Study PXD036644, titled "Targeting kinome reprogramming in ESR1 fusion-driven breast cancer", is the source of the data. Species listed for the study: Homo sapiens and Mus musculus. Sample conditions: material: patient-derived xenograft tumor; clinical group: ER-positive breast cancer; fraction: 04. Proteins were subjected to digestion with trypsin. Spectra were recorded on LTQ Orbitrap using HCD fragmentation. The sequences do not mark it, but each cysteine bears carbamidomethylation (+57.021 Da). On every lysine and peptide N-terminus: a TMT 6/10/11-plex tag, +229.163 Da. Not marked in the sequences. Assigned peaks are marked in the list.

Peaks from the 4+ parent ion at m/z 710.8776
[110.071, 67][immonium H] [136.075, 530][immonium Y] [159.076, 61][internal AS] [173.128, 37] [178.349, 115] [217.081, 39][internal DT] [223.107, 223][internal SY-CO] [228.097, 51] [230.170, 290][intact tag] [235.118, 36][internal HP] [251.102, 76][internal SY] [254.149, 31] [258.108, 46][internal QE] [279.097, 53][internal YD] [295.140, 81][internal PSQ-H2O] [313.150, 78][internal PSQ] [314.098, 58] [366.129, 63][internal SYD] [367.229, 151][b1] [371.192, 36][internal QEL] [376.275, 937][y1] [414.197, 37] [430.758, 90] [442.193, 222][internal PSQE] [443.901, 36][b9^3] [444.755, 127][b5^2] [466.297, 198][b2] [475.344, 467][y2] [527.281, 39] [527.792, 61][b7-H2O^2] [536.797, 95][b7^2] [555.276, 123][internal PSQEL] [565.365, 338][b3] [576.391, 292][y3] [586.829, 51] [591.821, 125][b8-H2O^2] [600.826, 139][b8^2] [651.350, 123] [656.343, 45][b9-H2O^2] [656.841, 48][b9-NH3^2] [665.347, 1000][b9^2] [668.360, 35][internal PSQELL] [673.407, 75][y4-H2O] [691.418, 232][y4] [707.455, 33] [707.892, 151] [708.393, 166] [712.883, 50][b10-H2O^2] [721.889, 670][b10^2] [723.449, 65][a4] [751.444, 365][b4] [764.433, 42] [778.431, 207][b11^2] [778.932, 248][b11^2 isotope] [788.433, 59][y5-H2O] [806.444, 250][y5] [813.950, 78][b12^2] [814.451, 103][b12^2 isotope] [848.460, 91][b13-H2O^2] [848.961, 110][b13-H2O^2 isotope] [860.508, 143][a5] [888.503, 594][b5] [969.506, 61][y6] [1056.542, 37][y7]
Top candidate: HVVWHPSQELLASASYDDTVK (prob. 0.99)
Formula: C123[13C]8H200N30[15N]2O38
Calculated monoisotopic mass: 2839.4910 Da
Matched intensity: 90%
Bonds covered: 18 of 20
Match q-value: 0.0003
Residues whose order the peaks leave open: P6-S7, S13-A14